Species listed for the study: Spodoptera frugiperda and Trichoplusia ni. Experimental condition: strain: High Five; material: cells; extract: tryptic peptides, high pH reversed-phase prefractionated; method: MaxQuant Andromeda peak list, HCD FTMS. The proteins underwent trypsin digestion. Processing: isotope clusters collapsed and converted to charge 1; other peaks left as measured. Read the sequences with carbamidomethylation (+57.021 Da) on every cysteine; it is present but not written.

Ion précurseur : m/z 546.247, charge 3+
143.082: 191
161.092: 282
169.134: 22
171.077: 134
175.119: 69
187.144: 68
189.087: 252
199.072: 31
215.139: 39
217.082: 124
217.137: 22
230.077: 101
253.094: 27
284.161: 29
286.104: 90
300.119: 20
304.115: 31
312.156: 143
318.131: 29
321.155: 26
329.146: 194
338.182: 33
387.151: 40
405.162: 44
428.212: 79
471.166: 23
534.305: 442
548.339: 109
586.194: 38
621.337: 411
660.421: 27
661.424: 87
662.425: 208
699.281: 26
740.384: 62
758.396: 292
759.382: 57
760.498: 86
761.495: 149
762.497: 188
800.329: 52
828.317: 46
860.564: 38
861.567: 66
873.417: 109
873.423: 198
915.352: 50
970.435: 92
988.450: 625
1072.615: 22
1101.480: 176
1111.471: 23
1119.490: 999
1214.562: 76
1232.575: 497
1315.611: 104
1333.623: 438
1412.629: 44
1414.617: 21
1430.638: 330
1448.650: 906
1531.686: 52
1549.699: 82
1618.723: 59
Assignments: y1 +R = 175.119; y2 +Y = 338.182; y4 +PV = 534.305; y5 +S = 621.337; y6 +H = 758.396; y7 +D = 873.423; y8 +D = 988.450; y9 +M = 1119.490; y10 +L = 1232.575; y11 +T = 1333.623; y12 +D = 1448.650; y13 +T = 1549.699; b2 +ST = 189.087; b3 +D = 304.115; b4 +T = 405.162; y2-NH3 = 321.155; y6-H2O = 740.384; y7-H2O++ = 428.212; y8-H2O = 970.435; y9-H2O = 1101.480; y10-H2O = 1214.562; y11-H2O = 1315.611; y12-H2O = 1430.638; y13-H2O = 1531.686; b2-H2O = 171.077; b3-H2O = 286.104; b4-H2O = 387.151; a2 = 161.092; int. TL-CO = 187.144; int. TD-H2O = 199.072; int. TL = 215.139; int. TD = 217.082; int. DH = 253.094; int. SPV = 284.161; int. TDT-H2O = 300.119; int. TDT = 318.131
Top candidate: STDTLMDDHSPVYR
Confidence: 99%
PTMs: none
Chemical formula: C68H105N19O26S
Bonds covered: 12 of 13
Protein: dynamin GTPase (LOC113508433, A0A7E5X4C8)
Neutral mass: 1635.719 Da